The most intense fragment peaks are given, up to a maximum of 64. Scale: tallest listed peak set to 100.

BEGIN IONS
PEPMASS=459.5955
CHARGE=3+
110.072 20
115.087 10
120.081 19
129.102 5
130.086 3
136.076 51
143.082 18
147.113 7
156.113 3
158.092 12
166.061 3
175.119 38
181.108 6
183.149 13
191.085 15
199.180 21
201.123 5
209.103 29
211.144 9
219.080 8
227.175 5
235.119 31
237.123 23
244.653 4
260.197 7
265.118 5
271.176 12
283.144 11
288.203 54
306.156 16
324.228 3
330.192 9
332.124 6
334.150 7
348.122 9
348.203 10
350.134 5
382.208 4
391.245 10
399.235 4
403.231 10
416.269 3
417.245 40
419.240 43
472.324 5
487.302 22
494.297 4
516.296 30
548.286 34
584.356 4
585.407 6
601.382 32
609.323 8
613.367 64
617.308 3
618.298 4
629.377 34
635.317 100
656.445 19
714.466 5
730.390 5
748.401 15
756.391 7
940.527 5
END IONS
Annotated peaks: y5+ = 635.317, y2+ = 288.203, b4+ = 419.240, y3+ = 417.245, y1+ = 175.119, b6+ = 629.377, y4+ = 548.286, a6+ = 601.382, int(PH) = 235.119, b5+ = 516.296, int(HA) = 209.103, int(LL-CO) = 199.180, imm. H = 110.072, int(PHA) = 306.156, y6+ = 748.401, int(SM-CO) = 191.085, a2+ = 183.149, y2-NH3+ = 271.176, y1-NH3+ = 158.092, a4+ = 391.245, b3+ = 348.203, b2+ = 211.144, b3-H2O+ = 330.192, int(SME) = 348.122, int(SM) = 219.080, int(HA-CO) = 181.108, y8-H2O+ = 940.527, y6-H2O+ = 730.390, int(LL) = 227.175, int(LS) = 201.123, y3-H2O+ = 399.235, y5-H2O+ = 617.308, int(PLL) = 324.228
Candidate: LPHAPLLSMELR (99%)
Mods: none
Chemical formula: C62H105N17O16S
Monoisotopic mass: 1375.7646 Da
Precursor error: +0.1 ppm
Intensity explained: 66%
Cleavages seen: 10 of 11
Residues whose order the peaks leave open: L1-P2

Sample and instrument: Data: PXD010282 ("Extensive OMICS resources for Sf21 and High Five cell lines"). Organisms in this study: Spodoptera frugiperda and Trichoplusia ni. Recorded for this sample: strain: Sf21; material: cells; extract: tryptic peptides, high pH reversed-phase prefractionated; method: MaxQuant Andromeda peak list, HCD FTMS. Enzymatic digestion was performed using trypsin. Processing: isotope clusters collapsed and converted to charge 1; other peaks left as measured.